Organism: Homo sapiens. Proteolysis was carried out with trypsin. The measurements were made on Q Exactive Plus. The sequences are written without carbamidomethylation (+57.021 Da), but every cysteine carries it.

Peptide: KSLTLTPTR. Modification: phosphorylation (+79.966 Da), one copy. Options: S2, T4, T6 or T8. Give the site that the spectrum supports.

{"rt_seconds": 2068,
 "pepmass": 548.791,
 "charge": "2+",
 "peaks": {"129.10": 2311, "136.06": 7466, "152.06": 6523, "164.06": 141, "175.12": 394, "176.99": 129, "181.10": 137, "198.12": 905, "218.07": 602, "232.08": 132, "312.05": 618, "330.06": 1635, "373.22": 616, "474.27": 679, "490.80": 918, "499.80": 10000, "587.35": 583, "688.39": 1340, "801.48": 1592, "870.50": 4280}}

So it is S2: KS[Phospho]LTLTPTR. Fits S2, not T4: y6 at 688.39 and y7 at 801.48. y4 at 474.27, y6 at 688.39 and y7 at 801.48 can be matched with the modification on S2, but not with it on T6. The ions y4 at 474.27, y6 at 688.39 and y7 at 801.48 fit S2 and not T8.

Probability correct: 0.99
Fragment annotation: 175.12 is y1, 198.12 is b2-H3PO4, 373.22 is y3, 474.27 is y4, 499.80 is parent-H3PO4++, 587.35 is y5, 688.39 is y6, 801.48 is y7, 870.50 is y8-H3PO4